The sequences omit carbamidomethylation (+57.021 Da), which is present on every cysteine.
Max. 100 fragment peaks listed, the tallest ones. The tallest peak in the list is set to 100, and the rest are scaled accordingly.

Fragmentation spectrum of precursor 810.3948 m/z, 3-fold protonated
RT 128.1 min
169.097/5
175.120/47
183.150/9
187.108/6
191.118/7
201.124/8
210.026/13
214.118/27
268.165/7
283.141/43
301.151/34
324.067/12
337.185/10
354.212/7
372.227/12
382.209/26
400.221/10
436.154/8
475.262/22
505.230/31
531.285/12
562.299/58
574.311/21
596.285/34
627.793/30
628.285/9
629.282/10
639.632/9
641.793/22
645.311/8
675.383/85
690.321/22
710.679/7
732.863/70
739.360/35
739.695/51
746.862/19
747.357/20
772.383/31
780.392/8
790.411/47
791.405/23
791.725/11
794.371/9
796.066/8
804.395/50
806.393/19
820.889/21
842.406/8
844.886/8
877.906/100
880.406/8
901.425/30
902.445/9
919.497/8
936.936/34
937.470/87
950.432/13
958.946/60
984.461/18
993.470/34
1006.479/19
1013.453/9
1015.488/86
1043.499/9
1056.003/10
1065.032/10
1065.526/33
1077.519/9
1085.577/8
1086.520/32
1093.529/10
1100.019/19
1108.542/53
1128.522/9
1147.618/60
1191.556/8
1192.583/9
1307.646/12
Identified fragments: {"y1": 175.120, "y5": 475.262, "y6": 562.299, "y7": 675.383, "y8": 790.411, "y9": 937.470, "y11": 1147.618, "y11^2+": 574.311, "y12": 1307.646, "y14^2+": 794.371, "y15^2+": 844.886, "y16^2+": 901.425, "y17^2+": 958.946, "y18^2+": 1015.488, "y19^2+": 1065.032, "y20^2+": 1108.542, "y20^3+": 739.360, "y21^3+": 772.383, "b3": 214.118, "b4": 301.151, "b5": 400.221, "y12-H2O^2+": 645.311, "y17-NH3^2+": 950.432, "y18-H2O^2+": 1006.479, "y19-H2O^2+": 1056.003, "y20-NH3^2+": 1100.019, "b4-H2O": 283.141, "b5-H2O": 382.209, "a5": 372.227, "p-H2O^3+": 804.395, "VS-H2O internal": 169.097, "VS internal": 187.108, "IS internal": 201.124, "y20^3+ isotope": 739.695}
Likeliest peptide: GGVSVIDLTELCPIFDISGTAAR and a calcium ion in place of two protons (+37.947 Da), position not fixed by the fragments
Confidence in the match: 0.90
Precursor neutral mass: 2428.163 Da

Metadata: Digestion protease: trypsin. The experiment used Q Exactive as its mass spectrometer.